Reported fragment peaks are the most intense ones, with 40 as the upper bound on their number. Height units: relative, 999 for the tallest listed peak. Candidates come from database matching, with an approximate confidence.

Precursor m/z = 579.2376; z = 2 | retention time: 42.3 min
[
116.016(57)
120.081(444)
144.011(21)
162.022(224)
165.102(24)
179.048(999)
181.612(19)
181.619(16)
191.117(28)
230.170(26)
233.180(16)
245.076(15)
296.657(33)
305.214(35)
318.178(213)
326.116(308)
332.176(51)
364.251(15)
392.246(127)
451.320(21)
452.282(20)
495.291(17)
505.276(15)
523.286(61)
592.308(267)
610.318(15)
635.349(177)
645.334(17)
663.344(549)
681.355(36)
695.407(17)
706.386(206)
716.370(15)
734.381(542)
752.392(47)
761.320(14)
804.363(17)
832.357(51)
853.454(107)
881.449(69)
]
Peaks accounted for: 120.08 (immonium F) | 179.05 (y1) | 305.21 (intact tag) | 326.12 (y2) | 364.25 (a1) | 392.25 (b1) | 495.29 (a2) | 505.28 (b2-H2O) | 523.29 (b2) | 592.31 (b3-H3PO4) | 663.34 (b4-H3PO4) | 734.38 (b5-H3PO4) | 761.32 (b4) | 804.36 (a5) | 832.36 (b5) | 881.45 (b6-H3PO4)
Plausible peptides:
* [+304.2071]-SMS[+79.9663]AAFC[+57.0215] 0.99
PTMs: a TMTpro tag on the N-terminus, phosphorylation on S3 and carbamidomethylation on C7
Elemental formula: C39[13C]7H74N9[15N]2O17PS2
Theoretical neutral mass: 1156.4619 Da
Precursor error: -1.1 ppm
Share of listed intensity explained: 71%
Backbone bonds with an ion: 5 of 6
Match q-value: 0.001
Protein's organism: Homo sapiens
Specificity: one end was not made by the enzyme

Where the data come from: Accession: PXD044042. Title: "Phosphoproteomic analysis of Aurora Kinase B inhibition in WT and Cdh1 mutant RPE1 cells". The sample analysed here came from Homo sapiens. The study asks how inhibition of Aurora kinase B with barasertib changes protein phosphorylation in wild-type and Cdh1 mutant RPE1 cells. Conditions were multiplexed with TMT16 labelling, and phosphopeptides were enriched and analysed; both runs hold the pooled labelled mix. Digestion protease: trypsin. Fragmentation was carried out by HCD, with Orbitrap Eclipse as the instrument.